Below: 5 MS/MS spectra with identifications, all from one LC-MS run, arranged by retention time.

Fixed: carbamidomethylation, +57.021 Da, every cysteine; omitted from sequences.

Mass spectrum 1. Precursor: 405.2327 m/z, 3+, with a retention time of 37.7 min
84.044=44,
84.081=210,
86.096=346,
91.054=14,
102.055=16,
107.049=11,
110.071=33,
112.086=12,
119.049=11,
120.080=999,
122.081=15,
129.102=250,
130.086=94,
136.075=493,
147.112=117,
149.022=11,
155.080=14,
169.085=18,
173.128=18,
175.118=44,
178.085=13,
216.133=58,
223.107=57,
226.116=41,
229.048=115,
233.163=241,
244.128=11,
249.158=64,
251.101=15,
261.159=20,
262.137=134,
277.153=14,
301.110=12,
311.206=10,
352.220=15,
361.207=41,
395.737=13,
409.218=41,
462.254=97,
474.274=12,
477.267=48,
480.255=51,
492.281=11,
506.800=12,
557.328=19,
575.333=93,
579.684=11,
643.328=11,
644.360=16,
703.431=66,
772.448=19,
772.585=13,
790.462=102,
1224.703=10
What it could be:
* FLYSKLTVDK | 99%
Neutral mass: 1212.676 Da | Order taken from the database: F1-L2
Fragment annotation:
Imm-K-NH3 84.081
Imm-L/I 86.096
Imm-F 120.080
y1-H2O 129.102
y1-NH3 130.086
Imm-Y 136.075
y1 147.112
int SK 216.133
int YS-CO 223.107
a2 233.163
y2-H2O 244.128
int LY-CO 249.158
int YS 251.101
b2 261.159
y2 262.137
int LY 277.153
y6++ 352.220
y3 361.207
y7++ 395.737
y4 462.254
y8++ 477.267
int LYSK 492.281
y5-H2O 557.328
y5 575.333
y6 703.431
y7-H2O 772.448
y7 790.462

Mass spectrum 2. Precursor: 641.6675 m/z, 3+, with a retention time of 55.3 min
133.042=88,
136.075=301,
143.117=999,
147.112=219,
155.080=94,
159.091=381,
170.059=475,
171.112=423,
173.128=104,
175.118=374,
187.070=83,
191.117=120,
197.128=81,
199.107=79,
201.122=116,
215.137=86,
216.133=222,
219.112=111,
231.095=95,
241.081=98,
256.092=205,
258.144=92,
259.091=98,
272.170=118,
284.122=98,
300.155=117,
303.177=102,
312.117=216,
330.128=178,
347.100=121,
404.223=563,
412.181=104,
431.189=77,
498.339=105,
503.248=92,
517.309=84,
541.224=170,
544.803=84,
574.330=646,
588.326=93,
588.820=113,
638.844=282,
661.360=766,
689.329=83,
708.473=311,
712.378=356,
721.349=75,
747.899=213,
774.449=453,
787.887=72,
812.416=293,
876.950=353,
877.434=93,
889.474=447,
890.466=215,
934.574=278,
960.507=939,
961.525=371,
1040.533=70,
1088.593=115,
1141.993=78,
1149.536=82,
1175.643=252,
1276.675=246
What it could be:
* GIEEAFTSKADLSGITGAR | 99%
Neutral mass: 1921.981 Da | Order taken from the database: G1-I2, G17-A18
Fragment annotation:
a2 143.117
b2 171.112
int LS-CO 173.128
y1 175.118
int AD 187.070
int AF-CO 191.117
int IT-H2O 197.128
int LS 201.122
int IT 215.137
int SK 216.133
int AF 219.112
int EE-CO 231.095
int EE-H2O 241.081
int LSG 258.144
int EE 259.091
b3 300.155
y3 303.177
int EEA-H2O 312.117
int EEA 330.128
y4 404.223
y5 517.309
y11++ 544.803
y6 574.330
y12++ 588.326
y13++ 638.844
y7 661.360
y14++ 712.378
y15++ 747.899
y8 774.449
y16++ 812.416
y17++ 876.950
y9 889.474
y10 960.507
y11 1088.593
b11 1149.536
y12 1175.643
y13 1276.675

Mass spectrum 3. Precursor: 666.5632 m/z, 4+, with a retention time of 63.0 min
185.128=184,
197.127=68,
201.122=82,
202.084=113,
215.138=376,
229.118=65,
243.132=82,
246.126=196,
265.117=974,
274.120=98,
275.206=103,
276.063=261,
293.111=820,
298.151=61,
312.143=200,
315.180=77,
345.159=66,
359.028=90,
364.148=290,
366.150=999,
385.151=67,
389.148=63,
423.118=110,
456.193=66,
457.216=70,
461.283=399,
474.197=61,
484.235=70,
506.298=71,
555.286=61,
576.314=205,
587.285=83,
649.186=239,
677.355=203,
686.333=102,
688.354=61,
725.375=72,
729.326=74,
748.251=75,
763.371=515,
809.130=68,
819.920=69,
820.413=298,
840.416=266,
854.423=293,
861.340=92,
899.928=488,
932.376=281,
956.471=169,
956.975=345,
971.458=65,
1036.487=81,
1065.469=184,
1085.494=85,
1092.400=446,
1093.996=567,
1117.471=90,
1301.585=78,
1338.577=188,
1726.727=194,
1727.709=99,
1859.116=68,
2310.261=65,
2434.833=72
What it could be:
* YEALDCLCIPRSDVMYTDWKK | 99%
Neutral mass: 2662.224 Da | Order taken from the database: Y1-E2, P10-V14
Fragment annotation:
int AL 185.128
int LD-CO 201.122
int LD 229.118
int CL-CO 246.126
a2 265.117
int CL 274.120
y2 275.206
int DC 276.063
b2 293.111
int WK 315.180
b3 364.148
int LDC 389.148
y3 461.283
int PRSDV 555.286
y4 576.314
y5 677.355
y12++ 763.371
y13++ 819.920
y6 840.416
y14++ 899.928
y15++ 956.471
y15++ iso1 956.975
y7 971.458
y16++ 1036.487
y17-NH3++ 1085.494
y17++ 1093.996

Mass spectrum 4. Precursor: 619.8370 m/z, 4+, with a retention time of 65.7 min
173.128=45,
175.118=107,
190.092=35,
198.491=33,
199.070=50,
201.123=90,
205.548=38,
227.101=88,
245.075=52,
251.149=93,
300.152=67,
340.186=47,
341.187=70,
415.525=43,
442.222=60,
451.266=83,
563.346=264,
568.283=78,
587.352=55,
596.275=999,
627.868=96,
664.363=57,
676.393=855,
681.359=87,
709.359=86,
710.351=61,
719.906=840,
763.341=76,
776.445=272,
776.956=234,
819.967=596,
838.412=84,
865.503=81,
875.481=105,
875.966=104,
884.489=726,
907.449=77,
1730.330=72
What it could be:
* HLSSNGLESLSPEFLRPVPQLR | 90%
Neutral mass: 2475.319 Da | Order taken from the database: H1-L2, S3-G6, F14-L21
Fragment annotation:
int LS-CO 173.128
y1 175.118
int LS 201.123
int PE 227.101
b2 251.149
int GLE 300.152
y11+++ 451.266
y9++ 563.346
a6 568.283
b6 596.275
y10++ 627.868
y11++ 676.393
b7 709.359
y12++ 719.906
y13++ 776.445
y14++ 819.967
y15-H2O++ 875.481
y15-NH3++ 875.966
y15++ 884.489

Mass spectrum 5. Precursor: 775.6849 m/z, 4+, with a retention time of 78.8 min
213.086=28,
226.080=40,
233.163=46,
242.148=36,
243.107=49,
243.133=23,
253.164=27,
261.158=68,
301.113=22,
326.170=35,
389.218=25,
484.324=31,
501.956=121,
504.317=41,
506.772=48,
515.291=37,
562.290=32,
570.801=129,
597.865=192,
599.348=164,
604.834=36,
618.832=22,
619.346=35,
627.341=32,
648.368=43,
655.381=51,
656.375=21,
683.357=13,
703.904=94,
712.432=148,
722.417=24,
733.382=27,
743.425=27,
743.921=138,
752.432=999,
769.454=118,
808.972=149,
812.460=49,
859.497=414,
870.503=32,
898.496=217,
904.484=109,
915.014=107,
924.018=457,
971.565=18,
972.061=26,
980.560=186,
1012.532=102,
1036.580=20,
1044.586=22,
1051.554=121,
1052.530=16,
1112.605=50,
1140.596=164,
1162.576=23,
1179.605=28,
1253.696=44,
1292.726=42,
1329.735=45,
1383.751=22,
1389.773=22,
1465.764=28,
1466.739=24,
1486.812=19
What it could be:
* LRTLDLGENQLETLPPDLLRGPLQLER | 99%
Neutral mass: 3098.710 Da | Order taken from the database: L1-L4, L18-R20, G21-R27
Fragment annotation:
int PD 213.086
int QL 242.148
int NQ 243.107
int LE 243.133
b2-NH3 253.164
int GEN 301.113
int PDL 326.170
b4 484.324
y13+++ 501.956
b9++ 506.772
b10-NH3++ 562.290
b10++ 570.801
y10++ 597.865
b5 599.348
b11-NH3++ 618.832
b11++ 627.341
y11++ 655.381
b12-NH3++ 683.357
y12++ 703.904
b6 712.432
b13-H2O++ 733.382
y13-H2O++ 743.425
y13-NH3++ 743.921
y13++ 752.432
b7 769.454
y14++ 808.972
y7 812.460
y15++ 859.497
a8 870.503
b8 898.496
y16-H2O++ 915.014
y16++ 924.018
y17++ 980.560
b9 1012.532
y18++ 1044.586
a10 1112.605
b10 1140.596
y11-NH3 1292.726
y12-NH3 1389.773
b13-H2O 1465.764
b13-NH3 1466.739

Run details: The sample was prepared from Homo sapiens. Urine samples processed on a 96-well MStern blot plate were analysed by proteomics to discover urinary biomarkers of ovarian cyst. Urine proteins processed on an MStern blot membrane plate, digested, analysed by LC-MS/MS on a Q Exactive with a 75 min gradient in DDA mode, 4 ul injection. Recorded for this sample: material: urine; method: MStern blot, Q Exactive, 75 min gradient, DDA. These are HCD spectra.